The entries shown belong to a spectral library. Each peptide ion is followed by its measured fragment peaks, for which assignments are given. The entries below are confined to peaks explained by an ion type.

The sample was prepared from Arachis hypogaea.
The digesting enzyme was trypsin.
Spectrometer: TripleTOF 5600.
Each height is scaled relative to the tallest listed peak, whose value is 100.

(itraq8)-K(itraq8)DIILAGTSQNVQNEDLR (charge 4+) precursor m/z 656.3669
[175.120 22] <y1>;
[288.204 74] <y2>;
[305.212 25] <cleaved tag>;
[403.226 11] <y3>;
[483.314 42] <b3++>;
[646.314 18] <y5>;
[660.420 12] <b7++>;
[737.499 12] <b1>;
[757.354 24] <y6-NH3>;
[774.380 18] <y6>;
[852.529 100] <b2>;
[873.422 11] <y7>;
[987.479 19] <y8>;
[1078.689 48] <b4>;
[1191.774 28] <b5>
How sure: 0.99

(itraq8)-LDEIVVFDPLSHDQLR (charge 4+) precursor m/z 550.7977
[110.074 16] <imm H>;
[175.117 21] <y1>;
[245.080 12] <DE internal>;
[334.679 8] <y5++>;
[418.291 19] <b1>;
[531.291 27] <y4>;
[533.329 67] <b2>;
[634.374 36] <a3>;
[662.368 100] <b3>;
[668.353 21] <y5>;
[755.393 49] <y6>;
[775.464 24] <b4>;
[868.468 22] <y7>;
[874.526 8] <b5>;
[948.493 7] <y8-NH3>;
[965.508 28] <y8>;
[1227.604 5] <y10>
How sure: 0.99

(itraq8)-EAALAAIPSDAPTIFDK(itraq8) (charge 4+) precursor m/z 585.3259
[300.119 39] <PSD internal>;
[305.212 33] <cleaved tag>;
[406.261 13] <a1>;
[434.255 39] <b1>;
[451.312 45] <y1>;
[505.289 42] <b2>;
[548.340 18] <a3>;
[566.341 40] <y2>;
[569.255 12] <PSDAPT internal>;
[576.319 100] <b3>;
[689.403 58] <b4>;
[713.413 30] <y3>;
[760.449 37] <b5>;
[831.490 16] <b6>
How sure: 0.99